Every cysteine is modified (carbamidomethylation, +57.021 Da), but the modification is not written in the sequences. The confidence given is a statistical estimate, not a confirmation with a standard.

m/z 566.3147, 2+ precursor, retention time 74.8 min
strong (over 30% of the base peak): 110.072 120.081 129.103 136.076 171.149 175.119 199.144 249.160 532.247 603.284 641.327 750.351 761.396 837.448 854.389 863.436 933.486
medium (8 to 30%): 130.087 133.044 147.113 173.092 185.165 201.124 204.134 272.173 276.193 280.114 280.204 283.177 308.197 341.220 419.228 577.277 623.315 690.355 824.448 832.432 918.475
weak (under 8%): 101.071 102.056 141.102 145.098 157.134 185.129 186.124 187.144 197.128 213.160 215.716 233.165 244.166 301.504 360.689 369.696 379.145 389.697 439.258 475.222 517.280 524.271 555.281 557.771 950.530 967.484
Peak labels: {"y1-H2O": 129.103, "y1-NH3": 130.087, "immonium C(cam)": 133.044, "y1": 147.113, "a2": 171.149, "y2-H2O": 186.124, "b2": 199.144, "y2": 204.134, "y5": 577.277, "y6": 690.355, "y7": 761.396, "y8": 832.432, "y9": 933.486}
First choice: VVTAALNCVGK, probability 99%
Modified residues: only the fixed ones | Molecular formula: C48H86N14O15S | Monoisotopic mass: 1130.6118 Da | Mass error: +2.7 ppm | Explained intensity: 26% | Backbone bonds with an ion: 7 of 10

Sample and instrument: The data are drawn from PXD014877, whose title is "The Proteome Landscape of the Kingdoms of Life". Conditions of this sample: organism: Gallus gallus; fraction: high-pH fraction 7. Proteins were subjected to digestion with trypsin. MS/MS on Q Exactive, fragmentation by HCD.